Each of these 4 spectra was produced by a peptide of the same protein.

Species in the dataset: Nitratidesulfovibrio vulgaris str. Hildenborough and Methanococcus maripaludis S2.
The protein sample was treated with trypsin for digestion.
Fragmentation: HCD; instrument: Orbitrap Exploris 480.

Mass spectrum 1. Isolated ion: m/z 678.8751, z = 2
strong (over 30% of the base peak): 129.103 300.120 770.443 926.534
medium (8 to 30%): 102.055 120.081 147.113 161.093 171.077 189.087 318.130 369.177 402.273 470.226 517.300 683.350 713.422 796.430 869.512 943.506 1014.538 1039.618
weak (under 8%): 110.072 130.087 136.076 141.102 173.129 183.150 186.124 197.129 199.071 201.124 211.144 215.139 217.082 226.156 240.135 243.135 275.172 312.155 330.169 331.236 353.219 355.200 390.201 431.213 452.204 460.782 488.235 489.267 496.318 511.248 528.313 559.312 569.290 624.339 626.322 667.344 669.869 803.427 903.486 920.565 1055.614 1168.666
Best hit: TSELGVGPVDAALK
Reliability: 99%
Labelled peaks: 102.055: immonium E, 129.103: y1-H2O, 130.087: y1-NH3, 147.113: y1, 161.093: a2, 171.077: b2-H2O, 189.087: b2, 197.129: internal PV, 199.071: internal SE-H2O, 215.139: internal EL-CO, 217.082: internal SE, 243.135: internal EL, 300.120: b3-H2O, 312.155: internal PVD, 318.130: b3, 330.169: internal SEL, 331.236: y3, 353.219: internal VGPV, 369.177: internal GPVD, 402.273: y4, 431.213: b4, 470.226: b5-H2O, 488.235: b5, 517.300: y5, 569.290: b6-H2O, 626.322: b7-H2O, 669.869: precursor-H2O(2+), 713.422: y7, 770.443: y8, 869.512: y9, 926.534: y10, 1039.618: y11, 1168.666: y12

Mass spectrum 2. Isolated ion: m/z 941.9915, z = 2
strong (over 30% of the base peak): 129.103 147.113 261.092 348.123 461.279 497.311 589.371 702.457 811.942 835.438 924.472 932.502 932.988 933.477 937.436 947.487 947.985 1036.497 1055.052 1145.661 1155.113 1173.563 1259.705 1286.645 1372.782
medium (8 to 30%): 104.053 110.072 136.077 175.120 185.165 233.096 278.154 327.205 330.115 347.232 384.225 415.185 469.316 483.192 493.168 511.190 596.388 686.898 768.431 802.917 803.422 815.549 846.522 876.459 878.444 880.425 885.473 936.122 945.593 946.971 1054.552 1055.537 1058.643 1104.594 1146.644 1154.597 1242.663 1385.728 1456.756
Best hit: MESYLNSNEIIKNSLK
Reliability: 99%
Labelled peaks: 104.053: immonium M, 129.103: y1-H2O, 136.077: immonium Y, 147.113: y1, 233.096: a2, 261.092: b2, 330.115: b3-H2O, 347.232: y3, 348.123: b3, 461.279: y4, 469.316: internal IIKN, 483.192: a4, 511.190: b4, 589.371: y5, 686.898: y12(2+), 702.457: y6, 768.431: y13(2+), 803.422: y14-NH3(2+), 811.942: y14(2+), 815.549: y7, 876.459: y15(2+), 932.988: precursor-H2O(2+), 933.477: precursor-NH3(2+), 1058.643: y9, 1145.661: y10, 1242.663: y11-NH3, 1259.705: y11, 1372.782: y12

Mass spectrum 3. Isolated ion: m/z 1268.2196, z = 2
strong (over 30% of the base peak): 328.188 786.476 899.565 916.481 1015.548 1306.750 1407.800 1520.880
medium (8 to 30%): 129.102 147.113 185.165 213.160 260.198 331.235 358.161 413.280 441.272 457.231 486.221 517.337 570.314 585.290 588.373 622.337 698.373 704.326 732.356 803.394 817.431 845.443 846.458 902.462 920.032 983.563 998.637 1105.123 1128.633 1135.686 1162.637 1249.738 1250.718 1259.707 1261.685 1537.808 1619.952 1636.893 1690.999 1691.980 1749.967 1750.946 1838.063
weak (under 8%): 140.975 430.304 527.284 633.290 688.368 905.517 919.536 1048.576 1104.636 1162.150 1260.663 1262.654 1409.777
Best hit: IVDLEQFAVITGNHVLPTASVALK
Reliability: 99%
Labelled peaks: 129.102: y1-H2O, 147.113: y1, 185.165: a2, 213.160: b2, 260.198: y2, 328.188: b3, 331.235: y3, 358.161: internal DLE, 413.280: y4-NH3, 430.304: y4, 441.272: b4, 457.231: internal VDLE, 486.221: internal DLEQ, 517.337: y5, 527.284: internal PTASVA, 570.314: b5, 588.373: y6, 698.373: b6, 786.476: y8, 845.443: b7, 899.565: y9, 916.481: b8, 919.536: y18(2+), 920.032: y18(2+) iso1, 983.563: y19(2+), 998.637: y10, 1015.548: b9, 1104.636: y21(2+), 1128.633: b10, 1135.686: y11, 1162.150: y22(2+), 1249.738: y12, 1259.707: precursor-NH3(2+), 1306.750: y13, 1407.800: y14, 1520.880: y15, 1537.808: b14, 1619.952: y16, 1690.999: y17, 1749.967: b16, 1838.063: y18

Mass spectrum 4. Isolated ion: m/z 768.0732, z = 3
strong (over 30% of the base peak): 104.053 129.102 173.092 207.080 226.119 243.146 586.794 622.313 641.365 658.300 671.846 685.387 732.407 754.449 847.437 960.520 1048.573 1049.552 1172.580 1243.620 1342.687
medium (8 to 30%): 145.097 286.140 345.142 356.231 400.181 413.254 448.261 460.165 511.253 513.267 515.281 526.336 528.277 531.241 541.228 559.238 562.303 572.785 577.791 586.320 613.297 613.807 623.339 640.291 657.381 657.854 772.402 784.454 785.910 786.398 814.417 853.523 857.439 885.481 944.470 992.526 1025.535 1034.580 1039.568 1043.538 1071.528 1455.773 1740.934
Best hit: ATGDDVVKASVEAVIDGINKLMG
Reliability: 99%
Labelled peaks: 104.053: immonium M, 145.097: a2, 173.092: b2, 207.080: y2, 243.146: internal NK, 286.140: internal IDG, 345.142: b4, 356.231: internal INK, 400.181: internal DGIN, 413.254: internal GINK, 448.261: y4, 460.165: b5, 513.267: b11-H2O(2+), 531.241: a6, 541.228: b6-H2O, 559.238: b6, 562.303: y5, 577.791: b12-H2O(2+), 586.794: b12(2+), 622.313: b13(2+), 640.291: b7-H2O, 658.300: b7, 671.846: b14(2+), 732.407: y7, 785.910: b16(2+), 786.398: b8, 814.417: b17(2+), 847.437: y8, 857.439: b9, 944.470: b10, 960.520: y9, 1025.535: b11-H2O, 1039.568: b21-H2O(2+), 1043.538: b11, 1048.573: b21(2+), 1172.580: b12, 1243.620: b13, 1342.687: b14, 1455.773: b15

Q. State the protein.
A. 2-isopropylmalate synthase (leuA, Q6LYC8, Methanococcus maripaludis).

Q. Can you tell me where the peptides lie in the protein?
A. MESYLNSNEIIKNSLK (1-16), IVDLEQFAVITGNHVLPTASVALK (403-426), TSELGVGPVDAALK (434-447), ATGDDVVKASVEAVIDGINKLMG (492-514).

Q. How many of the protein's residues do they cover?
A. 15% coverage, from 77 of 514 residues.